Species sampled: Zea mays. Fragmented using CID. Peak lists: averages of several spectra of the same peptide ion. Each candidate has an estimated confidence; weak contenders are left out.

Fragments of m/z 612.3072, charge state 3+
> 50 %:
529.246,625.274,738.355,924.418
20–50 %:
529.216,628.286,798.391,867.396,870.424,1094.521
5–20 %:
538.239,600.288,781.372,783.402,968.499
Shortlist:
1) NGVEEVLGLGELSDFEK | 0.99
Modified residues: none
Elemental formula: C80H127N19O30
Calculated mass: 1833.8996 Da
Explained intensity: 82%
Bond coverage: 9 of 16
Explained peaks: b5 529.216, y4 538.239, a6 600.288, y5 625.274, b6 628.286, y6 738.355, b8-NH3 781.372, b8 798.391, y7 867.396, y8 924.418, b10 968.499, y10 1094.521